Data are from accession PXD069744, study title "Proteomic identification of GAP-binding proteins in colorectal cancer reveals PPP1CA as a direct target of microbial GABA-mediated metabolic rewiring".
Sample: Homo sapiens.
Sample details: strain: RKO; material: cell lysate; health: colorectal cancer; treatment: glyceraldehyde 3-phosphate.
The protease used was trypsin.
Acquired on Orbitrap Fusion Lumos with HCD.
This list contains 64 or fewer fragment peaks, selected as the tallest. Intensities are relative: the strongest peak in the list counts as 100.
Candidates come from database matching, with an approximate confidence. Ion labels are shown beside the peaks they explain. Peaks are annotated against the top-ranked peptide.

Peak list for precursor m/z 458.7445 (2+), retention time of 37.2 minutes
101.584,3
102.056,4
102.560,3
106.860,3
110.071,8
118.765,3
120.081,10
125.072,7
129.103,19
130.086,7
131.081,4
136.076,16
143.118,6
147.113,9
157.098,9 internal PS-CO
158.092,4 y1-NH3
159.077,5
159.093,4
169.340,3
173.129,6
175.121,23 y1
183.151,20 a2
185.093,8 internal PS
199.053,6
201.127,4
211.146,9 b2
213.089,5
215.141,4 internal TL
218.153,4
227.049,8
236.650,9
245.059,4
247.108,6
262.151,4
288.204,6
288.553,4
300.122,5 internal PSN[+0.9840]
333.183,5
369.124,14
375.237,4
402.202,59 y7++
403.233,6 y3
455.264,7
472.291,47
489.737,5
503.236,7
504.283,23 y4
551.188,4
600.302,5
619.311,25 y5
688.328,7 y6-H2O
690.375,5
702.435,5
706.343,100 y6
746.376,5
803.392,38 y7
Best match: LPSN[+0.9840]TLDR, probability 0.99
PTMs: deamidation on N4 | Matched intensity: 53% | Organism: Homo sapiens | Neutral mass: 915.474 Da | Order not shown by the fragments: L6-D7